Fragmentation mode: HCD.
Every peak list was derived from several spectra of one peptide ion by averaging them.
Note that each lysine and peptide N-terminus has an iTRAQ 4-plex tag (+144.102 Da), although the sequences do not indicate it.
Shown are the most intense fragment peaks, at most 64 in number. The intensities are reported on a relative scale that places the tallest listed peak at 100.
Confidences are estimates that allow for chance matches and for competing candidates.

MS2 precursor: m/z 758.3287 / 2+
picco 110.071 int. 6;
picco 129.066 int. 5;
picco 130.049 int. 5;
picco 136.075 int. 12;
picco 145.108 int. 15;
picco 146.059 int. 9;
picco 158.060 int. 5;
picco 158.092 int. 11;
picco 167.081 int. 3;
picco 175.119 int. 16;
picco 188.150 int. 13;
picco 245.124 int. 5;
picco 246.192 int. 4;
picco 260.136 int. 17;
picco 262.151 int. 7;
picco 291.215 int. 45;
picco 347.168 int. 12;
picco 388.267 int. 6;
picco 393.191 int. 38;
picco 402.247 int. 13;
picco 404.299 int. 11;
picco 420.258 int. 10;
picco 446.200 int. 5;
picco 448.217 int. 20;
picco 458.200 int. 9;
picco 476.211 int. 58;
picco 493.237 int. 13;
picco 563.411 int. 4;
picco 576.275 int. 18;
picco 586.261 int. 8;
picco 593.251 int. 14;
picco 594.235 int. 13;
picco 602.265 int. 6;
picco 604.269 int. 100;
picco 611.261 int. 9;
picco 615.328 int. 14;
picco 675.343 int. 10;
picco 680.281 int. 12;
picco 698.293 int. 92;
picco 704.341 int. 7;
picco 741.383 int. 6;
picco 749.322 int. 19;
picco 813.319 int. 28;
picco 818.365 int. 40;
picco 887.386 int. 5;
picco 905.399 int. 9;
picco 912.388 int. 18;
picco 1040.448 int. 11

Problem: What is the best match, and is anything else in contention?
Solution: DSEQVDSW(ox)M(ox)SR, 99%

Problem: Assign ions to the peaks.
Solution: 604.269 is b(4)+; 698.293 is y(5)+; 476.211 is b(3)+; 818.365 is b(6)+; 813.319 is y(6)+; 448.217 is a(3)+; 749.322 is p-H2O++; 912.388 is y(7)+; 576.275 is a(4)+; 260.136 is b(1)+; 175.119 is y(1)+; 145.108 is intact tag; 593.251 is y(4)-H2O+; 594.235 is y(4)-NH3+; 347.168 is b(2)+; 680.281 is y(5)-H2O+; 158.092 is y(1)-NH3+; 1040.448 is y(8)+; 458.200 is b(3)-H2O+; 905.399 is b(7)+; 611.261 is y(4)+; 586.261 is b(4)-H2O+; 262.151 is y(2)+; 887.386 is b(7)-H2O+; 245.124 is y(2)-NH3+

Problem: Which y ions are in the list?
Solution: y1, y2, y4, y5, y6, y7 and y8.

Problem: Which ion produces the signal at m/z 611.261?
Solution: Identity of m/z 611.261: y(4)+ - the last 4 residues (WMSR), charge 1+.

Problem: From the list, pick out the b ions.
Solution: b1, b2, b3, b4, b6 and b7.